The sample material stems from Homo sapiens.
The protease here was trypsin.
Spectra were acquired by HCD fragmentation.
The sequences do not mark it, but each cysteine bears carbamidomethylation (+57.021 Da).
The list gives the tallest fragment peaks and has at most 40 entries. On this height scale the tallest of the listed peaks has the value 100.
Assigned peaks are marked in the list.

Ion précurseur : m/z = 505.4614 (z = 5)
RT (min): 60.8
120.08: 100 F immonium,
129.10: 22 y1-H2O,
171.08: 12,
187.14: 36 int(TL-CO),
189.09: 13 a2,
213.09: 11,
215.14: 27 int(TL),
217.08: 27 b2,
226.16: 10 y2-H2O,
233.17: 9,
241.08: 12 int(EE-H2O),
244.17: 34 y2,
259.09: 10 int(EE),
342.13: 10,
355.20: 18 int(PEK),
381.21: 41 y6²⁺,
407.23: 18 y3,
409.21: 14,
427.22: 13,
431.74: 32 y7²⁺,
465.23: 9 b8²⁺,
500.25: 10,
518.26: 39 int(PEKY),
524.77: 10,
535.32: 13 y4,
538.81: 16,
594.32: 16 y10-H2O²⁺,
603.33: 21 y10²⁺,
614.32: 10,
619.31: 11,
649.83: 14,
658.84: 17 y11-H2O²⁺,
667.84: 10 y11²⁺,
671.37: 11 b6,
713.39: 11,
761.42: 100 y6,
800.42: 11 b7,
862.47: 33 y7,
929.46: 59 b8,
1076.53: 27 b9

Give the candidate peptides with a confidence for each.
{"TDVNKIEEFLEETLTPEKYPK": "99%"}